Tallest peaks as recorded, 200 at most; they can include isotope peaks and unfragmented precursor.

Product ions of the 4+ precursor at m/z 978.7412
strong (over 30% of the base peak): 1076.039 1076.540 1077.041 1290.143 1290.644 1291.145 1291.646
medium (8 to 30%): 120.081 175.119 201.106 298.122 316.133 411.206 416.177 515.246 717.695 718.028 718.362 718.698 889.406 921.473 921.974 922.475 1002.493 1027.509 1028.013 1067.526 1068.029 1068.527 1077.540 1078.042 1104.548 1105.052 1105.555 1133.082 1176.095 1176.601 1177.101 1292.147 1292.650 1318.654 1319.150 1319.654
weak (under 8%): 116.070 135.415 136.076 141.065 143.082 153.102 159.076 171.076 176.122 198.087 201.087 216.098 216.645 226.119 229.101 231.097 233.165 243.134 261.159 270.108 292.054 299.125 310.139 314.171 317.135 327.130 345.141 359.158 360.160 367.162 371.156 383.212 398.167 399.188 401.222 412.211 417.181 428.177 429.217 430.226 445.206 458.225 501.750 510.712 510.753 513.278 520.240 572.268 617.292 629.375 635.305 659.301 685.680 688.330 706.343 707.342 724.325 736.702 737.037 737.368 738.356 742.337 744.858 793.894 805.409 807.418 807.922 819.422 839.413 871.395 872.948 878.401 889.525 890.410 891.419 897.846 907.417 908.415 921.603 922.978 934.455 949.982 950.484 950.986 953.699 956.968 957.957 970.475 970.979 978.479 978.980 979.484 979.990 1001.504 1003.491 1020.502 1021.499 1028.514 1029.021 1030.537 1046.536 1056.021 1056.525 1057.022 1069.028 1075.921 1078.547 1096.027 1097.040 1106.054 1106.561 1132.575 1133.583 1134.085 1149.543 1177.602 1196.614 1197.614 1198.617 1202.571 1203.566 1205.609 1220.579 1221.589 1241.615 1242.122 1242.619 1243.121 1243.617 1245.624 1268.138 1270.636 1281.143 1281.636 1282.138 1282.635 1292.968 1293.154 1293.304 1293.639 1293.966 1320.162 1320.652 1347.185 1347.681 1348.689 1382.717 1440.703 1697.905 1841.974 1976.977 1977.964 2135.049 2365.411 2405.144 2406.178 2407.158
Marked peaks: y1 (175.119), y6 (839.413), y9 (1196.614), y12^2 (807.418), y14^2 (921.473), y16^2 (1027.509), y17^2 (1076.039), y17^3 (717.695), y18^2 (1132.575), y19^2 (1176.095), y20^2 (1241.615), y21^2 (1290.143), b2 (216.098), b3 (345.141), b4 (416.177), b5 (515.246), b6 (572.268), b7 (659.301), b9 (907.417), b10 (1020.502), b11 (1149.543), b12 (1220.579), y6-H2O^2 (411.206), y15-NH3^2 (970.475), y17-NH3^2 (1067.526), y21-H2O^2 (1281.143), b2-H2O (198.087), b3-H2O (327.130), b4-H2O (398.167), b8-H2O (742.337), b9-H2O (889.406), b10-H2O (1002.493), b12-H2O (1202.571), internal-EA (201.087), internal-PM-CO (201.106), internal-PM (229.101), internal-TE (231.097), internal-FL-CO (233.165), internal-LE (243.134), internal-FL (261.159), internal-PMS-H2O (298.122), internal-PPD (310.139), internal-LEA (314.171), internal-PMS (316.133), internal-IPMS (429.217), Imm-F (120.081), Imm-Y (136.076), y1 isotope (176.122), internal-PMS-H2O isotope (299.125), internal-PMS isotope (317.135), b4 isotope (417.181), y17^3 isotope (718.028), y17^3 2nd isotope (718.362), y17^3 3rd isotope (718.698), y12^2 isotope (807.922), b9-H2O isotope (890.410), b9-H2O 2nd isotope (891.419), b9 isotope (908.415), y14^2 isotope (921.974), y14^2 2nd isotope (922.475), y14^2 3rd isotope (922.978), y15-NH3^2 isotope (970.979), b10-H2O isotope (1003.491), b10 isotope (1021.499), y16^2 isotope (1028.013), y16^2 2nd isotope (1028.514), y16^2 3rd isotope (1029.021), y17-NH3^2 isotope (1068.029), y17-NH3^2 2nd isotope (1068.527), y17-NH3^2 3rd isotope (1069.028), y17^2 isotope (1076.540), y17^2 2nd isotope (1077.041), y17^2 3rd isotope (1077.540), y18^2 isotope (1133.082), y18^2 2nd isotope (1133.583), y18^2 3rd isotope (1134.085), y19^2 isotope (1176.601), y19^2 2nd isotope (1177.101), y19^2 3rd isotope (1177.602), y9 isotope (1197.614), y9 2nd isotope (1198.617), b12-H2O isotope (1203.566), b12 isotope (1221.589), y20^2 isotope (1242.122), y20^2 2nd isotope (1242.619), y20^2 3rd isotope (1243.121), y21-H2O^2 isotope (1281.636), y21-H2O^2 2nd isotope (1282.138), y21-H2O^2 3rd isotope (1282.635), y21^2 isotope (1290.644), y21^2 2nd isotope (1291.145), y21^2 3rd isotope (1291.646)
Peptide call: (cam)-GTEAVGSTFLEAIPMSLPPDVEFNRPFLC(cam)ILYDR (0.70); none of these (0.30)
Measured neutral mass: 3910.936 Da

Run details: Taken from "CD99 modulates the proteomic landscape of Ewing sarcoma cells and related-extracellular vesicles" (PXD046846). Organism(s): Homo sapiens. Recorded for this sample: strain: TC-71; material: extracellular vesicles from cell culture medium; health: Ewing sarcoma; medium: IMDM with 10% vesicle-depleted fetal bovine serum; time: 24 h conditioning; extract: RIPA lysate, tryptic digest. Proteolysis was carried out with trypsin. Analysis was carried out on Q Exactive.